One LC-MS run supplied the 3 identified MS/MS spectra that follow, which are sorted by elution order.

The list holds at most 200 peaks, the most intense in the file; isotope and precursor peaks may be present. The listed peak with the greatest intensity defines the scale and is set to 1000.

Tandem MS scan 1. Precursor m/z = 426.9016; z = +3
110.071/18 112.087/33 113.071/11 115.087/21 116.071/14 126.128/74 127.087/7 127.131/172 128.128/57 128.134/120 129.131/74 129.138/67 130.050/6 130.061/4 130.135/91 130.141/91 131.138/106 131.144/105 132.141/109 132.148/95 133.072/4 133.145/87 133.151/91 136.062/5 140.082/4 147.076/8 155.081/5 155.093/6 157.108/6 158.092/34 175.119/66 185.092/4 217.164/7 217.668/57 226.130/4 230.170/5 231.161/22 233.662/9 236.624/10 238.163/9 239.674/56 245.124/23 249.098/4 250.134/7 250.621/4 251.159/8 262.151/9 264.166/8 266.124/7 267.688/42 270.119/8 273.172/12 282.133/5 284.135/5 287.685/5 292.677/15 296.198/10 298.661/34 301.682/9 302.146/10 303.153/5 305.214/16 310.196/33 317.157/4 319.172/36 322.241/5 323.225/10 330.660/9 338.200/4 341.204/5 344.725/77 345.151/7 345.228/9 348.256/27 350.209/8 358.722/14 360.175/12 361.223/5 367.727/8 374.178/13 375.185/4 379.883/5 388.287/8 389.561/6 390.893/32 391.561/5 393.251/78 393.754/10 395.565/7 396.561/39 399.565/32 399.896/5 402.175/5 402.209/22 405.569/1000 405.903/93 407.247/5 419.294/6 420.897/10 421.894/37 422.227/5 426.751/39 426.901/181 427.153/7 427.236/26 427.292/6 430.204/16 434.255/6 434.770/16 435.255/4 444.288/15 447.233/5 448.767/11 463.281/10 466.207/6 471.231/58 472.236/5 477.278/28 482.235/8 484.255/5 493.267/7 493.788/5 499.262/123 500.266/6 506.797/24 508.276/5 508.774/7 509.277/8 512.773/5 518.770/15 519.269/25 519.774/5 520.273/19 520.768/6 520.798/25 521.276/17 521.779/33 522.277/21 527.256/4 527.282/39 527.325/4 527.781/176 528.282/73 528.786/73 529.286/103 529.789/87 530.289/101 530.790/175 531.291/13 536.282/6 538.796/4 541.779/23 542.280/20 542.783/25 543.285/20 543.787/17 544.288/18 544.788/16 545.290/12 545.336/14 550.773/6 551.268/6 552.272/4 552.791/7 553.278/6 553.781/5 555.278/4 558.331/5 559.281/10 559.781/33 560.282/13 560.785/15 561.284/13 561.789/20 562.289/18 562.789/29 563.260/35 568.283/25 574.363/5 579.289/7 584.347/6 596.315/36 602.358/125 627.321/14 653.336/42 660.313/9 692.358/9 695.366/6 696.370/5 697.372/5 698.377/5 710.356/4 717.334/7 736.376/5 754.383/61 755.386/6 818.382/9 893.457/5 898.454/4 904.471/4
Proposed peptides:
1) [TMTpro]-RTGPPM[Oxidation]GSR (confidence 90%)
Annotated peaks:
175.119	y1 +R
262.151	y2 +S
319.172	y3 +G
466.207	y4 +M[Oxidation]
563.260	y5 +P
282.133	y5++
660.313	y6 +P
330.660	y6++
717.334	y7 +G
818.382	y8 +T
231.161	b1++ +[TMTpro]-R
310.196	b3++ +TG
358.722	b4++ +P
407.247	b5++ +P
509.277	b7++ +M[Oxidation]G
552.791	b8++ +S
157.108	y1-H2O
158.092	y1-NH3
245.124	y2-NH3
302.146	y3-NH3
402.209	y4-CH4SO
499.262	y5-CH4SO
250.134	y5-CH4SO++
596.315	y6-CH4SO
298.661	y6-CH4SO++
653.336	y7-CH4SO
754.383	y8-CH4SO
545.336	b2-NH3
273.172	b2-NH3++
602.358	b3-NH3
301.682	b3-NH3++
350.209	b4-NH3++
405.569	prec-CH4SO+++
420.897	prec-H2O+++
426.901	prec+++
112.087	R-NH3 immonium
305.214	whole tag
126.128	reporter
127.131	reporter
128.128	reporter
128.134	reporter
129.131	reporter
129.138	reporter
130.135	reporter
130.141	reporter
131.138	reporter
131.144	reporter
132.141	reporter
132.148	reporter
133.145	reporter
133.151	reporter
405.903	prec-CH4SO+++ iso1
427.236	prec+++ iso1
500.266	y5-CH4SO iso1
755.386	y8-CH4SO iso1

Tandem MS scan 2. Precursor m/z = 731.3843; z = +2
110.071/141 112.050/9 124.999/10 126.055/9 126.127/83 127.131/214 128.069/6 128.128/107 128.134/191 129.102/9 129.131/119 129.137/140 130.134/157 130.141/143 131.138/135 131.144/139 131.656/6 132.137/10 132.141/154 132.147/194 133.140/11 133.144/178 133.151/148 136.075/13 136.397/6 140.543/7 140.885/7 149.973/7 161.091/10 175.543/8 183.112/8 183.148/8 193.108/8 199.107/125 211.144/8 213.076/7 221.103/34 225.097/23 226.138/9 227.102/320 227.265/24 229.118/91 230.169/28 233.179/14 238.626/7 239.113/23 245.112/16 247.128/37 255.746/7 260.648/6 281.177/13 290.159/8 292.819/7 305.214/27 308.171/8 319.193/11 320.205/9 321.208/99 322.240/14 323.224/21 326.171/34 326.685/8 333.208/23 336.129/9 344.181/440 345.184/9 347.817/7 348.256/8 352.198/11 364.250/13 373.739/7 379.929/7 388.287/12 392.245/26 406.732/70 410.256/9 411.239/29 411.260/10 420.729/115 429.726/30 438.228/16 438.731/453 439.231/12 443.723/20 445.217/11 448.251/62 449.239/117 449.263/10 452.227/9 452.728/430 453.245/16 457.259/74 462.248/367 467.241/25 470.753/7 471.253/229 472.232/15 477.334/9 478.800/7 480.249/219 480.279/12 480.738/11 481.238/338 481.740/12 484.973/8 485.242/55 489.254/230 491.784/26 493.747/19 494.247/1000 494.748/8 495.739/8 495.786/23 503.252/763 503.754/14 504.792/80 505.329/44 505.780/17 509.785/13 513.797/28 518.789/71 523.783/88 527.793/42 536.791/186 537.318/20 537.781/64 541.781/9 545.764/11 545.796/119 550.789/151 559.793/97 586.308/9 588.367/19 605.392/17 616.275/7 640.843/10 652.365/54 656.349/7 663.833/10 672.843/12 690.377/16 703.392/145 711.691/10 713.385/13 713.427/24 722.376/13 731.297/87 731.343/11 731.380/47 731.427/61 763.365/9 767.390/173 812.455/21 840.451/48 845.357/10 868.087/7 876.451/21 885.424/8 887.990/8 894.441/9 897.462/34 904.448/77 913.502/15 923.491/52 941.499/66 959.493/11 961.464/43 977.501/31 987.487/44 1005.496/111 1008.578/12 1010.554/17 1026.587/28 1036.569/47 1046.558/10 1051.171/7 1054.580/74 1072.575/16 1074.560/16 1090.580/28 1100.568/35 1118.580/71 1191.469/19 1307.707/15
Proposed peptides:
1) [TMTpro]-SLM[Oxidation]DHTIPEV (confidence 99%)
Annotated peaks:
247.128	y2 +EV
344.181	y3 +P
457.259	y4 +I
392.245	b1 +[TMTpro]-S
505.329	b2 +L
652.365	b3 +M[Oxidation]
767.390	b4 +D
904.448	b5 +H
452.728	b5++
1005.496	b6 +T
503.252	b6++
1118.580	b7 +I
559.793	b7++
672.843	b9++ +PE
229.118	y2-H2O
326.171	y3-H2O
588.367	b3-CH4SO
703.392	b4-CH4SO
840.451	b5-CH4SO
443.723	b5-H2O++
941.499	b6-CH4SO
987.487	b6-H2O
494.247	b6-H2O++
1054.580	b7-CH4SO
1100.568	b7-H2O
550.789	b7-H2O++
663.833	b9-H2O++
364.250	a1
477.334	a2
876.451	a5
977.501	a6
1090.580	a7
722.376	prec-H2O++
731.380	prec++
183.148	internal IP-CO
199.107	internal PE-CO
211.144	internal IP
221.103	internal HT-H2O
227.102	internal PE
239.113	internal HT
352.198	internal HTI
110.071	H immonium
305.214	whole tag
126.127	reporter
127.131	reporter
128.128	reporter
128.134	reporter
129.131	reporter
129.137	reporter
130.134	reporter
130.141	reporter
131.138	reporter
131.144	reporter
132.137	reporter
132.141	reporter
132.147	reporter
133.140	reporter
133.144	reporter
133.151	reporter
345.184	y3 iso1
494.748	b6-H2O++ iso1
503.754	b6++ iso1

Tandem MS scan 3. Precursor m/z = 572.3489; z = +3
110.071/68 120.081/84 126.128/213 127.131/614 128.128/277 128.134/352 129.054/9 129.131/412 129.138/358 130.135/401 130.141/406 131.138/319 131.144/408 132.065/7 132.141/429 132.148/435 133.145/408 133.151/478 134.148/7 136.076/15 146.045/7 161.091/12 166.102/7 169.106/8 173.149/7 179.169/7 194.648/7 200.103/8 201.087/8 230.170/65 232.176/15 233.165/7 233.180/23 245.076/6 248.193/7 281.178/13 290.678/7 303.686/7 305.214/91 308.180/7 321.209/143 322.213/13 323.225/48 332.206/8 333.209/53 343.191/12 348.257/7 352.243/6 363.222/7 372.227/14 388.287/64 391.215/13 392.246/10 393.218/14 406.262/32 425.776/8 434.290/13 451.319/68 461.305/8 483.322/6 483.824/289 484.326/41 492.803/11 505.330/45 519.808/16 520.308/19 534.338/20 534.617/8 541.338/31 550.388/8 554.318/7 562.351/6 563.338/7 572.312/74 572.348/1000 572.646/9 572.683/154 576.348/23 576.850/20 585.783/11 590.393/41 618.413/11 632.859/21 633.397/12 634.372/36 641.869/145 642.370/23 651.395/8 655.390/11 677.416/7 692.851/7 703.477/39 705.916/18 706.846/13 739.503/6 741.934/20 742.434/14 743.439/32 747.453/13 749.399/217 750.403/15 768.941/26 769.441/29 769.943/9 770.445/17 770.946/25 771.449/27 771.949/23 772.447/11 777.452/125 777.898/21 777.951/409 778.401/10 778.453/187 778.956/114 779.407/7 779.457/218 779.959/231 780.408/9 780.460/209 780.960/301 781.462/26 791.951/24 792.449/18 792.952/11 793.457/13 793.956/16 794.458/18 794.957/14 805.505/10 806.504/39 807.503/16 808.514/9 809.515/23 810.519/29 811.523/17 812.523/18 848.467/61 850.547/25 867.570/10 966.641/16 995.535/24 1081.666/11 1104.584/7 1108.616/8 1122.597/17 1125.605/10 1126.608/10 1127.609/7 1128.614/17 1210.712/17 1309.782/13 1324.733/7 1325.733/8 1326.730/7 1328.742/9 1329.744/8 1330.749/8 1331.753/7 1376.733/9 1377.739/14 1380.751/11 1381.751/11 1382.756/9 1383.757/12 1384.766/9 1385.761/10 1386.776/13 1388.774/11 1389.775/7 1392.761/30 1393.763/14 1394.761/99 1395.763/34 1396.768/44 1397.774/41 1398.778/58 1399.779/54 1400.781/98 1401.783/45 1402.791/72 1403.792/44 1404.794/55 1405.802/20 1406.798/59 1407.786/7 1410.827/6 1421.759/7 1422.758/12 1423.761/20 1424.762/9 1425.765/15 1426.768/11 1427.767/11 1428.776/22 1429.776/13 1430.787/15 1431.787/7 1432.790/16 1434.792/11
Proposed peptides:
1) [TMTpro]-TVEDVFLRK[TMTpro] (confidence 99%)
Annotated peaks:
451.319	y1 +K[TMTpro]
867.570	y4 +FLR
434.290	y4++
966.641	y5 +V
483.824	y5++
1081.666	y6 +D
541.338	y6++
1210.712	y7 +E
1309.782	y8 +V
655.390	y8++
406.262	b1 +[TMTpro]-T
505.330	b2 +V
634.372	b3 +E
749.399	b4 +D
848.467	b5 +V
995.535	b6 +F
1108.616	b7 +L
632.859	b8++ +R
590.393	y2-NH3
703.477	y3-NH3
352.243	y3-NH3++
850.547	y4-NH3
425.776	y4-NH3++
572.348	prec+++
120.081	F immonium
305.214	whole tag
126.128	reporter
127.131	reporter
128.128	reporter
128.134	reporter
129.131	reporter
129.138	reporter
130.135	reporter
130.141	reporter
131.138	reporter
131.144	reporter
132.141	reporter
132.148	reporter
133.145	reporter
133.151	reporter
134.148	reporter
484.326	y5++ iso1
572.683	prec+++ iso1
750.403	b4 iso1

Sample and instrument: Material from Homo sapiens was analysed. MHC-I peptide immunoprecipitation from melanoma cell lines treated with MEK inhibitors (binimetinib or trametinib), multiplexed quantitative LC-MS/MS on Orbitrap Q Exactive HF-X or Orbitrap Exploris 480. The digesting enzyme was trypsin. Data were collected with HCD fragmentation on Orbitrap Exploris 480.